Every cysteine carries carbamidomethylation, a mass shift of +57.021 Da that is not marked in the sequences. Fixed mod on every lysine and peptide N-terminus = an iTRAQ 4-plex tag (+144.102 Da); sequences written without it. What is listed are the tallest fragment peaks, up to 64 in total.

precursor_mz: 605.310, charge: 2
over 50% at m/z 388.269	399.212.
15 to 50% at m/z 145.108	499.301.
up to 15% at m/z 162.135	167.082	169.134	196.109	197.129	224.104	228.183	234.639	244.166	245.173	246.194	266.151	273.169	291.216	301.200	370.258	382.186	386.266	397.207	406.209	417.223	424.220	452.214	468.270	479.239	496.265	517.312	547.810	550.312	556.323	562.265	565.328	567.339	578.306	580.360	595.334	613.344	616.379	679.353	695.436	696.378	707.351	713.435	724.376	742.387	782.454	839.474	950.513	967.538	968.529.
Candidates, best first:
* QGS[Phospho]PVEPK - very strong
Mods: phosphorylation on S3
Molecular formula: C44[13C]6H85N12[15N]2O18P
Theoretical neutral mass: 1208.6046 Da
Matched intensity: 78%
Cleavages seen: 6 of 7
Peak identities: {"145.108": "intact tag", "169.134": "int. PV-CO", "197.129": "int. PV", "245.173": "a1", "273.169": "b1", "291.216": "y1", "370.258": "y2-H2O", "388.269": "y2", "399.212": "b3-H3PO4", "496.265": "b4-H3PO4", "499.301": "y3-H2O", "517.312": "y3", "556.323": "prec-H3PO4++", "595.334": "b5-H3PO4", "616.379": "y4", "713.435": "y5", "724.376": "b6-H3PO4", "782.454": "y6-H3PO4", "839.474": "y7-H3PO4"}

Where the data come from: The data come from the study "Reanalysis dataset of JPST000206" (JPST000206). The sample was prepared from Homo sapiens. Experimental condition: strain: HCT116; material: cells; extract: IMAC phosphopeptide enrichment; itraq mix: metastatic clone (116, 117) and non-metastatic parent clone (114, 115). The peptides come from proteins digested with trypsin. Acquisition was done on LTQ Orbitrap Velos.